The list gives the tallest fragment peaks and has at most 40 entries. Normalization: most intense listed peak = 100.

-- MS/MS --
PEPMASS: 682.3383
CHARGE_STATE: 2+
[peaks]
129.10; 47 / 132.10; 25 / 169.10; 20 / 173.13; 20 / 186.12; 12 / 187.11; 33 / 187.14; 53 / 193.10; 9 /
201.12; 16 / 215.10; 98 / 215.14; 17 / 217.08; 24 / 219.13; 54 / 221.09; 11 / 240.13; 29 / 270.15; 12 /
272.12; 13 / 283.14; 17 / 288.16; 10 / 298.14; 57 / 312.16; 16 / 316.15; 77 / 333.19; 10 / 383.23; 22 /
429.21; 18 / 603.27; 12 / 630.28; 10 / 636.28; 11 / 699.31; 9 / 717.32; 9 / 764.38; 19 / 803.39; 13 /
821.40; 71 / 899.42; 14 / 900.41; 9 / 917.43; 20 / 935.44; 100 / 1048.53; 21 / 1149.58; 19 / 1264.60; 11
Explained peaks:
y1	132.10
internal-GK	186.12
a2	187.11
internal-TL-CO	187.14
y2-H2O	201.12
b2	215.10
internal-TL	215.14
internal-DT	217.08
y2	219.13
a3	288.16
b3-H2O	298.14
b3	316.15
internal-NGKE	429.21
y7	636.28
y8	764.38
y9-H2O	803.39
y9	821.40
y10-H2O	917.43
y10	935.44
y11	1048.53
y12	1149.58
y13	1264.60
Top hit: VDTLNGKEGSGSSL
Match confidence: 0.99
Mods: none
Theoretical neutral mass: 1362.6627 Da
Cleavages seen: 9 of 13
Neutral mass: 1362.662 Da
Residues the ladder does not order: E8-S12

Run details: The sample material stems from Caenorhabditis elegans. Meiotic nuclei isolated from young adults; anti-HA immunoprecipitation of SYP-4::HA, SDS-PAGE, in-gel trypsin or chymotrypsin digestion; nanoLC C18 (HSS T3) coupled to Orbitrap Fusion Lumos, positive mode, data-dependent MS/MS; Mascot search with phospho (STY). Proteins were digested with chymotrypsin.